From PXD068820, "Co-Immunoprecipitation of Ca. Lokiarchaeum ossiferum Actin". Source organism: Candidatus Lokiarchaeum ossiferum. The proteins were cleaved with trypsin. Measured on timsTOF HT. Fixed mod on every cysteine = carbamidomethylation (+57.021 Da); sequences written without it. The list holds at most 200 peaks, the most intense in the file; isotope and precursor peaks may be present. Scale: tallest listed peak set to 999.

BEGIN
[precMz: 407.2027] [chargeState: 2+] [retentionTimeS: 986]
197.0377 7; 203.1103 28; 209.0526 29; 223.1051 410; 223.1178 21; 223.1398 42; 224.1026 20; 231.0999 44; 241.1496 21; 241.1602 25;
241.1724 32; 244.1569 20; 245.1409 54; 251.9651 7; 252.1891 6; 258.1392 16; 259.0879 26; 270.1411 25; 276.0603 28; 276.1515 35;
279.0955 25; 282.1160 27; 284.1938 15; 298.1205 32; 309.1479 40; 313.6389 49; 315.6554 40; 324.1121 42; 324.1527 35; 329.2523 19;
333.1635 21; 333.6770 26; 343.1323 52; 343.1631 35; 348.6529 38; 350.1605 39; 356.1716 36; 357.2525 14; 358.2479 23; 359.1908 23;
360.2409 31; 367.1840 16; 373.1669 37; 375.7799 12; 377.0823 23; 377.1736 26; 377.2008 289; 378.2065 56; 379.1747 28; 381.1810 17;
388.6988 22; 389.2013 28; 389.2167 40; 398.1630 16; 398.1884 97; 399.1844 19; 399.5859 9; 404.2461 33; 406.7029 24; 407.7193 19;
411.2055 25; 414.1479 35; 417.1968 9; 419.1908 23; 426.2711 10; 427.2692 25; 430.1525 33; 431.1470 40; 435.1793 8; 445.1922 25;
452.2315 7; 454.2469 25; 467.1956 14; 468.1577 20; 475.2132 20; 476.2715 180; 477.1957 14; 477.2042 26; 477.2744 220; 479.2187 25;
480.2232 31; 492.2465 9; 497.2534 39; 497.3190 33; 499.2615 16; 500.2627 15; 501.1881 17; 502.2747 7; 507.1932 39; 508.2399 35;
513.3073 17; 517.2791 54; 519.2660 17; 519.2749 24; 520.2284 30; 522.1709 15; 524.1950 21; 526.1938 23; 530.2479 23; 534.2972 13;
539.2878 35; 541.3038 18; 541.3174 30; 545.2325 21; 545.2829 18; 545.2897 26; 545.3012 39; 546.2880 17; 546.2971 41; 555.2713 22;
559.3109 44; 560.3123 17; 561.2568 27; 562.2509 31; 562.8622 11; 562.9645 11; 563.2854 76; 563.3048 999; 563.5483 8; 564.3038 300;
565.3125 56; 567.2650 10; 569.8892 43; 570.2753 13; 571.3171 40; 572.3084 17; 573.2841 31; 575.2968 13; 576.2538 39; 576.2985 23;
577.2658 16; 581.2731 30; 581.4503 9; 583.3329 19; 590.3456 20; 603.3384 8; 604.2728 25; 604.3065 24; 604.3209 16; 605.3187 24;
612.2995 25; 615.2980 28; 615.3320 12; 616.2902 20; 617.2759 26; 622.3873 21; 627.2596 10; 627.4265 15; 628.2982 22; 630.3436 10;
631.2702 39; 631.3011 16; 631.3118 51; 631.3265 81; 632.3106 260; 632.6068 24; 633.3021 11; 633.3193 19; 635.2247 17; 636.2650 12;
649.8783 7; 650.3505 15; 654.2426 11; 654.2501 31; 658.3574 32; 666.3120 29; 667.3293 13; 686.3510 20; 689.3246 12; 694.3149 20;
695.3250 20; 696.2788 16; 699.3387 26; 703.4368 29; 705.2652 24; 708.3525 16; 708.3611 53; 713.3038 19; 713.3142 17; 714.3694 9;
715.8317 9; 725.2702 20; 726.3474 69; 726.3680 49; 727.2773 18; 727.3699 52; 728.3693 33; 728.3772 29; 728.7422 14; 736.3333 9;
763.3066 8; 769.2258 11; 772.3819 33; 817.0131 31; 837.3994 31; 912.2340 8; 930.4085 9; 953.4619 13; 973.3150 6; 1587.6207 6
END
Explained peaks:
276.1515,y2 +EK
377.2008,y3 +T
476.2715,y4 +V
563.3048,y5 +S
726.3680,y6 +Y
359.1908,y3-H2O
545.2897,y5-H2O
708.3611,y6-H2O
419.1908,b4-H2O
223.1051,a2
417.1968,internal-SVTE
378.2065,y3 13C
546.2880,y5-H2O 13C
564.3038,y5 13C
565.3125,y5 13C2
Likeliest peptide: SYSVTEK - 95%
Modifications: none; Molecular formula: C35H56N8O14; Error: -0.9 ppm; Share of listed intensity explained: 34%; Cleavages seen: 5 of 6; Protein match: Gelsolin-like domain-containing protein (NEF87_004184, A0ABY6HZA3); Residues: 202-208; Organism: Candidatus Lokiarchaeum; Observed mass: 812.391 Da